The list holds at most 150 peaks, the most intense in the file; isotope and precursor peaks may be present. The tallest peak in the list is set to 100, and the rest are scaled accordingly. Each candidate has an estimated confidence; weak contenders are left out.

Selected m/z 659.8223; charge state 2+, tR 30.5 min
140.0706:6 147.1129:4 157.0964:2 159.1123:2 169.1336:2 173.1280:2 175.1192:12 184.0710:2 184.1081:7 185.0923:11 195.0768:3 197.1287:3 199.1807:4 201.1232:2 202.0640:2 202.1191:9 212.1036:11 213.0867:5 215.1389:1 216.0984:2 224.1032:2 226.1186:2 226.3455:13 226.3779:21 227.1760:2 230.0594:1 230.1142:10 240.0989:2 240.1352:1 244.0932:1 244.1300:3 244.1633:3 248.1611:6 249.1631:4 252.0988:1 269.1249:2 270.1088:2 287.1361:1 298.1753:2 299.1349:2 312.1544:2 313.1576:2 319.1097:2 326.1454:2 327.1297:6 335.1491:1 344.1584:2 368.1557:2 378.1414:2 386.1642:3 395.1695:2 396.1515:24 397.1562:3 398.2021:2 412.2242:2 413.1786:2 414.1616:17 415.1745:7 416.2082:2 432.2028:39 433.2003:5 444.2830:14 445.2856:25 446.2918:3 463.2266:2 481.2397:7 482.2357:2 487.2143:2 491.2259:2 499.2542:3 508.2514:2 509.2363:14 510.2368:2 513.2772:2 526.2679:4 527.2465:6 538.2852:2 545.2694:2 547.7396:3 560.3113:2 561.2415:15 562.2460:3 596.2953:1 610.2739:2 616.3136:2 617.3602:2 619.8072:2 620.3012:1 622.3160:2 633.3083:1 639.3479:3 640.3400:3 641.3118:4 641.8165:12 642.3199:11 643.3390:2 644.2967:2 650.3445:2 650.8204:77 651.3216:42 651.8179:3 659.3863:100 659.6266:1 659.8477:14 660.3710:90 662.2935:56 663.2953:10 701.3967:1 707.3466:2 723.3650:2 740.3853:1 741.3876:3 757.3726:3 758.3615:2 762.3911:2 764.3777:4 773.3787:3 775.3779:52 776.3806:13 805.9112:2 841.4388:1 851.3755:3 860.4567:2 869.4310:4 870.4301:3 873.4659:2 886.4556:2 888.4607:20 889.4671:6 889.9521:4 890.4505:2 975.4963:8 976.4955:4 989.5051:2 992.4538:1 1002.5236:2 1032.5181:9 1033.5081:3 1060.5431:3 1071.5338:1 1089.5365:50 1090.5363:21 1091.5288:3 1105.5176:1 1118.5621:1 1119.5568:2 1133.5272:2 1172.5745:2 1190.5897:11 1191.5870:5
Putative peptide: QTGGSLLTEPC(cam)R (99%)
Modifications: carbamidomethylation on C11; Formula: C53H91N17O20S; Calculated mass: 1317.6347 Da; Mass error: -3.5 ppm; Bonds covered: 11 of 11; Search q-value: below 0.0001; Precursor neutral mass: 1317.630 Da; Order not shown by the fragments: none
Annotation: {"650.8204": "parent-H2O++", "662.2935": "y5", "775.3779": "y6", "1089.5365": "y10", "651.3216": "parent-H2O++ isotope", "432.2028": "y3", "1090.5363": "y10 isotope", "888.4607": "y7", "414.1616": "b5-NH3", "561.2415": "y4", "776.3806": "y6 isotope", "175.1192": "y1", "212.1036": "b2-H2O", "1190.5897": "y11", "230.1142": "b2", "663.2953": "y5 isotope", "202.1191": "a2", "1032.5181": "y9", "975.4963": "y8", "415.1745": "y3-NH3", "327.1297": "b4-NH3", "889.4671": "y7 isotope", "527.2465": "b6-NH3", "213.0867": "b2-NH3", "1191.5870": "y11 isotope", "869.4310": "b9-H2O", "199.1807": "internal LL-CO", "976.4955": "y8 isotope", "526.2679": "b6-H2O", "651.8179": "parent-H2O++ 2nd isotope", "757.3726": "y6-H2O", "639.3479": "b7-H2O", "562.2460": "y4 isotope", "870.4301": "b9-H2O isotope", "197.1287": "internal LT-H2O", "741.3876": "b8-NH3", "326.1454": "b4-H2O", "201.1232": "internal SL", "413.1786": "b5-H2O", "1172.5745": "y11-H2O", "545.2694": "y10++", "270.1088": "b3-NH3", "173.1280": "internal SL-CO", "216.0984": "internal TGG", "269.1249": "b3-H2O", "344.1584": "b4", "227.1760": "internal LL", "508.2514": "y9-NH3++", "335.1491": "y2", "215.1389": "internal LT", "1071.5338": "y10-H2O", "287.1361": "b3"}

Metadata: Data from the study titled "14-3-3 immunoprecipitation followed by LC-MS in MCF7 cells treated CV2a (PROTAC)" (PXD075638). The specimen is from Homo sapiens. Conditions of this sample: strain: MCF7; material: cells; extract: pan-14-3-3 immunoprecipitation. Digested with trypsin. MS/MS on Orbitrap Exploris 480, fragmentation by HCD.